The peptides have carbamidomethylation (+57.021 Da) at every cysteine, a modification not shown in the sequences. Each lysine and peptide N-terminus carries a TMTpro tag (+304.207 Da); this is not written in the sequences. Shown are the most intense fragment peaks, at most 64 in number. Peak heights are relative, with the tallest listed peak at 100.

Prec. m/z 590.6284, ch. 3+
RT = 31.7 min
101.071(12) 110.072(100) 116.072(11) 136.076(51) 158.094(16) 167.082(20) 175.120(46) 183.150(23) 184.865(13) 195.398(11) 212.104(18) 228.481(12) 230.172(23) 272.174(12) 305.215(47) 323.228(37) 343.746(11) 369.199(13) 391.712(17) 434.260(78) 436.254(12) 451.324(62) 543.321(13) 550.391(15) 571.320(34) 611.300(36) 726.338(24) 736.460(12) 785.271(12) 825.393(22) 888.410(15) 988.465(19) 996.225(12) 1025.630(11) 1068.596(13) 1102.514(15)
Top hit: EHPNYVDCYLR - secure, 99%
Modified residues: only the fixed ones | Molecular formula: C72[13C]7H117N19[15N]2O23S | Monoisotopic mass: 1768.8527 Da | Error: +6.0 ppm | Share of listed intensity explained: 57% | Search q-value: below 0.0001 | Protein: RNA polymerase-associated protein CTR9 homolog (Ctr9, Q62018) | Location: 526-536 | Measured neutral mass: 1768.863 Da | Order not fixed by the main ion series: V6-D7, C8-L10
Interpreted peaks: 110.072 is Imm-H; 136.076 is Imm-Y; 158.094 is y(1)-NH3; 175.120 is y(1); 212.104 is int PN; 305.215 is cleaved tag; 391.712 is b(4)++; 434.260 is b(1); 543.321 is a(2); 571.320 is b(2); 611.300 is y(4); 825.393 is y(6); 988.465 is y(7); 1102.514 is y(8)

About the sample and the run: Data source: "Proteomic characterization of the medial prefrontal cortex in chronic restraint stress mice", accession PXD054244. Derived from Mus musculus. Recorded for this sample: material: medial prefrontal cortex. The digest was prepared with trypsin. The peptides were measured on Orbitrap Fusion Lumos.